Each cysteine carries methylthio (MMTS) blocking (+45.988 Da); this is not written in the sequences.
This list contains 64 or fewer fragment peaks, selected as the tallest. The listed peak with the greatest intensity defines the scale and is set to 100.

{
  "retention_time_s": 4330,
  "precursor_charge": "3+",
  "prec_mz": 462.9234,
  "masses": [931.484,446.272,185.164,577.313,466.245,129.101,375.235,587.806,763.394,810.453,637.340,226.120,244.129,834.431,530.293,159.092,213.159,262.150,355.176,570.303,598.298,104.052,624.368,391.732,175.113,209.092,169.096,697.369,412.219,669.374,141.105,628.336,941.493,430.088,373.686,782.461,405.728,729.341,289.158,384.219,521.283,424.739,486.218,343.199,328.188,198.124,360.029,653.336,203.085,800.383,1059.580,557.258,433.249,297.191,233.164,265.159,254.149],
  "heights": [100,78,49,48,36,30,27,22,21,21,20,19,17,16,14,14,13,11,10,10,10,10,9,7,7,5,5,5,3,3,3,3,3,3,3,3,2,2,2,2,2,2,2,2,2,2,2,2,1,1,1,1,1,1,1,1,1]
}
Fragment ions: 262.150 is y2 | 375.235 is y3 | 446.272 is y4 | 577.313 is y5 | 289.158 is y5^2 | 763.394 is y6 | 834.431 is y7 | 931.484 is y8 | 466.245 is y8^2 | 1059.580 is y9 | 530.293 is y9^2 | 587.806 is y10^2 | 637.340 is y11^2 | 213.159 is b2 | 328.188 is b3 | 624.368 is b6 | 810.453 is b7 | 405.728 is b7^2 | 941.493 is b8 | 373.686 is y6-17^2 | 521.283 is y9-18^2 | 628.336 is y11-18^2 | 185.164 is a2 | 782.461 is a7 | 169.096 is internal PA | 203.085 is internal MA | 244.129 is internal DK | 297.191 is internal KPA | 343.199 is internal VDK | 355.176 is internal PAW | 412.219 is internal DKPA | 486.218 is internal PAWM | 557.258 is internal PAWMA | 104.052 is imm M | 159.092 is imm W
Candidate peptides:
  LVDKPAWMALSR	50%
  IVDKPAWMALSR	50%
I/L variants: identical fragment masses.
Observed mass: 1385.748 Da

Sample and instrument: The biological source of the sample is Paramecium triaurelia. Sample conditions: strain: 51; material: whole cells; time: about 1.5 h before onset of autogamy; extract: anti-FLAG immunoprecipitation. Proteins were cut into peptides with trypsin. Source instrument: LTQ Orbitrap Elite.